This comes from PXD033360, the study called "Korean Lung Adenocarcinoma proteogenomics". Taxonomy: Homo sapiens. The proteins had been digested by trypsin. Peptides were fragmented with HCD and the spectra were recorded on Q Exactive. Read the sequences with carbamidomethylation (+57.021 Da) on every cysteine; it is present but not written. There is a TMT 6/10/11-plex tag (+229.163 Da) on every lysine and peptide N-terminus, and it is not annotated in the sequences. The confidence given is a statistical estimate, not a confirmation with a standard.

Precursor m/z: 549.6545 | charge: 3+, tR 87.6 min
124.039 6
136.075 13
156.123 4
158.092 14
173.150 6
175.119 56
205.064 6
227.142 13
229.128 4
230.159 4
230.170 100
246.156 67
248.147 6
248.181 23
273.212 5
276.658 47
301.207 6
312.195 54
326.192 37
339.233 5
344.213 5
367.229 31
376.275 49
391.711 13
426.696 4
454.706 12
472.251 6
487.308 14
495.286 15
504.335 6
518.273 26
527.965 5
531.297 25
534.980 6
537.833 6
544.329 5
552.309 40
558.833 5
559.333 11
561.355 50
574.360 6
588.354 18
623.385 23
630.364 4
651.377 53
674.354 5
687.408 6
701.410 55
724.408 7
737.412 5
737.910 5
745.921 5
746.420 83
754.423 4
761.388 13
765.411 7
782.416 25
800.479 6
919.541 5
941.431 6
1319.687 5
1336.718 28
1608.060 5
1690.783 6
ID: ATEVSKTPEAR [99%]
Formula: C65[13C]8H125N17[15N]2O23
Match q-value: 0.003
Protein: Melanoma-associated antigen D2 (MAGED2, Q9UNF1)
Taxon: Homo sapiens
Matched peaks: 158.092 -> y1-NH3, 175.119 -> y1, 229.128 -> y2-NH3, 230.170 -> tag ion, 246.156 -> y2, 273.212 -> a1, 301.207 -> b1, 472.251 -> y4, 531.297 -> b3, 537.833 -> b6++, 558.833 -> y8++, 588.354 -> b7++, 630.364 -> b4, 701.410 -> b9++